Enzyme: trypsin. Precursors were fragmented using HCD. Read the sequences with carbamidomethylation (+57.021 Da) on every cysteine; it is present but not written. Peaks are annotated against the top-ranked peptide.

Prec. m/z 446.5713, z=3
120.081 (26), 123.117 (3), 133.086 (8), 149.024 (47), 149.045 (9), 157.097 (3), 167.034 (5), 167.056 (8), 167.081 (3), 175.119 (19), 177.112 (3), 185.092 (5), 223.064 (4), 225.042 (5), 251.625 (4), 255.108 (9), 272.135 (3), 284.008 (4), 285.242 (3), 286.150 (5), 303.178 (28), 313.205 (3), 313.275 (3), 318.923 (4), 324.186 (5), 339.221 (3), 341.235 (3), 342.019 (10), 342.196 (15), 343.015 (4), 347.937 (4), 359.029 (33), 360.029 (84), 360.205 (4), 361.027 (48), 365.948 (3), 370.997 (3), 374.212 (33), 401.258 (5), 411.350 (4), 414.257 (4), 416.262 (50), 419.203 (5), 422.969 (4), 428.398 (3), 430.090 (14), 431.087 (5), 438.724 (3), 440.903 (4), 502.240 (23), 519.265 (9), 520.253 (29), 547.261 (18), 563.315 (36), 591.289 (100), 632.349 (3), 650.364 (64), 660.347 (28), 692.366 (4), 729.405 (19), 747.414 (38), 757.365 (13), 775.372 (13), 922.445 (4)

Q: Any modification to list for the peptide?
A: The answer is no.

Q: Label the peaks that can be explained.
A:
- y1, 175.119
- y2, 303.178
- y3, 416.262
- y5, 650.364
- y6, 747.414
- y6²⁺, 374.212
- b2, 272.135
- b3, 419.203
- b4, 520.253
- b5, 591.289
- b7, 775.372
- b8, 922.445
- y2-NH3, 286.150
- y5-H2O, 632.349
- y6-H2O, 729.405
- b2-NH3, 255.108
- b4-H2O, 502.240
- b4-H2O²⁺, 251.625
- b7-H2O, 757.365
- PS-CO internal, 157.097
- PS-H2O internal, 167.081
- PS internal, 185.092
- immonium F, 120.081

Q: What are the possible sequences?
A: DRFTAPSFIQR
Match confidence: near certain
Alternatives: none in contention

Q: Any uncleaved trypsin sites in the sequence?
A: Missed cleavages: 1; C-terminal to R2.